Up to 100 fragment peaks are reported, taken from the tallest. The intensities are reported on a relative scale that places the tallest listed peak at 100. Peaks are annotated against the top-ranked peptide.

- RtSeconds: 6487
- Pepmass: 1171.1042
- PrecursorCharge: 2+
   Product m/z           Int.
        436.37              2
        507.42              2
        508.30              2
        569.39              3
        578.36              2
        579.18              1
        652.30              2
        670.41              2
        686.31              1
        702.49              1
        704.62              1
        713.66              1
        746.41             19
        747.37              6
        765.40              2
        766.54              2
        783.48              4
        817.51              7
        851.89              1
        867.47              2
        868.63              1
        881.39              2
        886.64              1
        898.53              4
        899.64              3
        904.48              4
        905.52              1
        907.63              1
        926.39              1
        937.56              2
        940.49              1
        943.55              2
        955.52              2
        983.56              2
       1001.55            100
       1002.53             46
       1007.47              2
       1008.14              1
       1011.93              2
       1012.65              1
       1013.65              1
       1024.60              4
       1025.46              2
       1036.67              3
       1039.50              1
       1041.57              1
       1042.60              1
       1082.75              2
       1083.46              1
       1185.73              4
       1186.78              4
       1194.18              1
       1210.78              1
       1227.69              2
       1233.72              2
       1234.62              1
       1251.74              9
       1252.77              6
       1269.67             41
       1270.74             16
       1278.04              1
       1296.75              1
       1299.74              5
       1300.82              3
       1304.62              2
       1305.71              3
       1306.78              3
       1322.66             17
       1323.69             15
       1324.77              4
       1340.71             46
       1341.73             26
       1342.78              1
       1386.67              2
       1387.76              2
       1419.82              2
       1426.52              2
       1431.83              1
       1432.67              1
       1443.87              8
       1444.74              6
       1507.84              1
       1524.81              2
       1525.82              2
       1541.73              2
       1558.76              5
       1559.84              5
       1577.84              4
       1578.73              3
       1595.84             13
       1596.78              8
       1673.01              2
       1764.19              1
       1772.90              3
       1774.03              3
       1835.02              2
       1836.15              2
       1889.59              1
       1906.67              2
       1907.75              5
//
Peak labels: y4 (436.37) | y6 (578.36) | y8 (746.41) | y9 (817.51) | y10 (904.48) | y11 (1001.55) | y13 (1185.73) | y14 (1299.74) | y16 (1443.87) | y17 (1558.76) | y19 (1772.90) | b5 (569.39) | b7 (783.48) | b8 (898.53) | b12 (1269.67) | b13 (1340.71) | b16 (1595.84) | b8-NH3 (881.39) | b9-H2O (937.56) | b10-H2O (1024.60) | b12-H2O (1251.74) | b13-H2O (1322.66) | b16-H2O (1577.84) | y8 13C (747.37) | b8 13C (899.64) | y10 13C (905.52) | y11 13C (1002.53) | y13 13C (1186.78) | b12 13C (1270.74) | y14 13C (1300.82) | b13 13C (1341.73) | y16 13C (1444.74) | y17 13C (1559.84) | b16-H2O 13C (1578.73) | b16 13C (1596.78) | y19 13C (1774.03)
Best match: VVEQITLDGSNIAPSAPAAASSSR (99%)
Molecular formula: C98H165N29O37
Share of listed intensity explained: 78%
Bond coverage: 12 of 23
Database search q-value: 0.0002
Order not shown by the fragments: V1-I5, T6-L7, G9-S10, P17-A18, S21-R24

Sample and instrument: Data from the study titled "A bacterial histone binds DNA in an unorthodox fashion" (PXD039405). Conditions of this sample: organism: Bdellovibrio bacteriovorus; material: cells; extract: sucrose gradient top fraction (soluble cytosolic proteins); method: LTQ Orbitrap Velos, CID, 120 min stepped gradient. The digesting enzyme was trypsin. The technique used to fragment the peptides was CID. The fragment scans are low resolution (about ±0.5 m/z).